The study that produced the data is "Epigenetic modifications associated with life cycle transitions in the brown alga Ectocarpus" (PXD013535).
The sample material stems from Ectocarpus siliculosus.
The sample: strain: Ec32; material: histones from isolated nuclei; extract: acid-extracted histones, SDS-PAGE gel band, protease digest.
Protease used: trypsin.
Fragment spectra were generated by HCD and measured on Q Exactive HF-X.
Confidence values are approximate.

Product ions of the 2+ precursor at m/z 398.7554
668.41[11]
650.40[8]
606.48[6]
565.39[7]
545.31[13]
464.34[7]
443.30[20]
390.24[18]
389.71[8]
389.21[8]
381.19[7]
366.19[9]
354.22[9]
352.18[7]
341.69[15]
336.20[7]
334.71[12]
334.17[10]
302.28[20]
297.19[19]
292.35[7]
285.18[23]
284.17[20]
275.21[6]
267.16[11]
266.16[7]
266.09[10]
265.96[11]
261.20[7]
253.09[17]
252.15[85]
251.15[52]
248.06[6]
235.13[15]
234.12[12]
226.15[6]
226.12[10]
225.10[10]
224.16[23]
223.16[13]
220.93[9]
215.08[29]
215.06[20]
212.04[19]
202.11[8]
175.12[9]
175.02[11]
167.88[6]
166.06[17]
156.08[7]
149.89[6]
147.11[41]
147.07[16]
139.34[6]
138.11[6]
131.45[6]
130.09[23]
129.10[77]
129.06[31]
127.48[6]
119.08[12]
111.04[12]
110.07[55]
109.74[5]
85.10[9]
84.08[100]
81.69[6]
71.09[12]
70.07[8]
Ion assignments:
  84.08 Imm-K-NH3
  129.10 y1-H2O
  147.11 y1
  130.09 y1-NH3
  443.30 y4
  390.24 prec-NH3++
  334.71 y6++
  668.41 y6
  354.22 b3
  650.40 b6
  70.07 Imm-P
  336.20 b3-H2O
  275.21 y2
  226.15 b2
Leading candidate: KPQPAKK 90%
Modified residues: none; Molecular formula: C36H65N11O9; Calculated monoisotopic mass: 795.4967 Da; Error: -0.5 ppm; Backbone bonds with an ion: 5 of 6; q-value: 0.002; Source protein: Eukaryotic elongation factor-1 B gamma (EEF1Bgamma, D7G6C4); Location: 226-232; Protein's organism: Ectocarpus siliculosus; Neutral mass: 795.496 Da; Order taken from the database: P4-A5